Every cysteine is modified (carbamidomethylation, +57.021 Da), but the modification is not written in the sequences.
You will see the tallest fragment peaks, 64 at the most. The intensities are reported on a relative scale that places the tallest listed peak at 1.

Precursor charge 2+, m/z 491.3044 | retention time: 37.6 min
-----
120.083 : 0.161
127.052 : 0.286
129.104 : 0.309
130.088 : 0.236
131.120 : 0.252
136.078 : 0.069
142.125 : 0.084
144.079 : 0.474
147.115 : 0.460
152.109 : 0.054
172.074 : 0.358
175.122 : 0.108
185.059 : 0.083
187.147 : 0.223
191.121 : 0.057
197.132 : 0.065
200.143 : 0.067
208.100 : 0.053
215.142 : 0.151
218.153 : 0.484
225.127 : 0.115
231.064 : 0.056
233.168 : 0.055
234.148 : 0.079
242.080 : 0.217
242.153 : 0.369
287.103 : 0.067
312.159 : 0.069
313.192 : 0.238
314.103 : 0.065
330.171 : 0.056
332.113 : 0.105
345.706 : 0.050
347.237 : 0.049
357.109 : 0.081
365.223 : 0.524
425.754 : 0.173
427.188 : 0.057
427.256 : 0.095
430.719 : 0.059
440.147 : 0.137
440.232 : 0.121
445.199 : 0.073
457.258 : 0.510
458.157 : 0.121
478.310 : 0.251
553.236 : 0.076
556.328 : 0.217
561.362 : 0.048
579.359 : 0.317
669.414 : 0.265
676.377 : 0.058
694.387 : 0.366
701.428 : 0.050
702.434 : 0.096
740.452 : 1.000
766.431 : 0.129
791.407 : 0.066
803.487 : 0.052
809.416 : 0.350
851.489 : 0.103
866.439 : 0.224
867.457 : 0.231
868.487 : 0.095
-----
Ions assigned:
y1+ +R	175.12
y4+ +PNA	457.26
y5+ +V	556.33
y6+ +L	669.41
y7+ +A	740.45
b2+ +IQ	242.15
b3+ +A	313.19
y4-NH3+	440.23
y8-NH3+	851.49
b2-NH3+	225.13
Peptide call: IQALVPNAR, firm
Mods: none | Explained intensity: 26% | Cleavages seen: 5 of 8 | Protein match: Transcription-repair-coupling factor (mfd, A0A2X0SDE7) | Location: 853-861 | Protein's organism: Brochothrix thermosphacta

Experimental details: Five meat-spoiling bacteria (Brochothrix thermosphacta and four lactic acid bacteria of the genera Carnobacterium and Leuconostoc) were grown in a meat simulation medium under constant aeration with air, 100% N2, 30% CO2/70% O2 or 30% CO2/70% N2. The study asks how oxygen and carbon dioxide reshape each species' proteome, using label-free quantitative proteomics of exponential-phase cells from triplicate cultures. Conditions of this sample: material: bacterial cells; medium: meat simulation medium; time: exponential growth phase. The protease here was trypsin. Instrument used: Q Exactive HF-X. Fragmentation used: HCD.